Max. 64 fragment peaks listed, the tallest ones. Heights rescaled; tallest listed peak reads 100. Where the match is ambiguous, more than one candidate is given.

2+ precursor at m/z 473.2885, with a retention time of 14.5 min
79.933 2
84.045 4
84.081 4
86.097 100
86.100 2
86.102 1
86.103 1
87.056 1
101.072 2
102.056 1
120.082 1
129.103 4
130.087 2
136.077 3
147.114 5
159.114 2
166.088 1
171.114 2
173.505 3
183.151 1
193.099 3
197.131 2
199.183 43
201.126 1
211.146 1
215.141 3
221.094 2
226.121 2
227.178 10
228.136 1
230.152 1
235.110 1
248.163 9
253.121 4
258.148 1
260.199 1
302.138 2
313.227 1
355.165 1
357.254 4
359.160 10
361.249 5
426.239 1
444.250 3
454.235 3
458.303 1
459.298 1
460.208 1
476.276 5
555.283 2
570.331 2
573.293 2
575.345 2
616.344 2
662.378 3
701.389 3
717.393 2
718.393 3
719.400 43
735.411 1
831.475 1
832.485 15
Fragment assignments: L/I immonium 86.097, y7+ 719.400, a2+ 199.183, y8+ 832.485, int(GSVD) 359.160, b2+ 227.178, y2+ 248.163, y1+ 147.114, y3+ 361.249, y4+ 476.276, K-NH3 immonium 84.081, y1-H2O+ 129.103, int(IT) 215.141, y6+ 662.378, y7-H2O+ 701.389, y1-NH3+ 130.087, y5+ 575.345, int(LG) 171.114, int(SVD) 302.138, int(IT-H2O) 197.131, int(LGS) 258.148, y2-H2O+ 230.152
Sequence: ILGSVDITK, 99%
Formula: C42H76N10O14
Mass error: +8.7 ppm
Intensity explained: 79%
Backbone bonds with an ion: 8 of 8
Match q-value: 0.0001
Precursor neutral mass: 944.562 Da
Stretches of unproven order: none

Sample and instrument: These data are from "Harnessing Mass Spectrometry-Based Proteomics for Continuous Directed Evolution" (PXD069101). Species: Saccharomyces cerevisiae. Sample details: method: nano C18 LC, Orbitrap Fusion DDA, label-free. Digestion enzyme: trypsin. Fragmentation technique: HCD.